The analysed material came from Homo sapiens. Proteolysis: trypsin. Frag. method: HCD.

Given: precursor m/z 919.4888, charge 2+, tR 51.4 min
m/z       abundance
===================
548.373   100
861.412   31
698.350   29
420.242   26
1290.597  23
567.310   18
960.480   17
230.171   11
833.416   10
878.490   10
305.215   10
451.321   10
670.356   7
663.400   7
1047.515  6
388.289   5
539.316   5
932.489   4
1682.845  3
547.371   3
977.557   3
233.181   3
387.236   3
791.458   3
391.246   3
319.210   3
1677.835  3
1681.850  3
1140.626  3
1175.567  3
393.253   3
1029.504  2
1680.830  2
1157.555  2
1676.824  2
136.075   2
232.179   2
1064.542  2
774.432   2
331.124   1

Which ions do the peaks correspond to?
136.075 Imm-Y | 305.215 whole tag | 331.124 int. SQD | 420.242 b1 | 451.321 y1 | 539.316 a2 | 548.373 y2 | 567.310 b2 | 663.400 y3 | 670.356 a3 | 698.350 b3 | 774.432 y4-NH3 | 791.458 y4 | 833.416 a4 | 861.412 b4 | 878.490 y5 | 932.489 a5 | 960.480 b5 | 977.557 y6 | 1029.504 b6-H2O | 1047.515 b6 | 1140.626 y7 | 1157.555 b7-H2O | 1175.567 b7 | 1290.597 b8

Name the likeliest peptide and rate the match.
- (+304.21)-DFMYVSQDPK(+304.21)	near certain

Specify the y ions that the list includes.
y1, y2, y3, y4, y5, y6 and y7.

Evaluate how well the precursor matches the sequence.
theoretical_mz=919.4861; error=+2.9 ppm.

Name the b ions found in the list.
b1, b2, b3, b4, b5, b6, b7 and b8.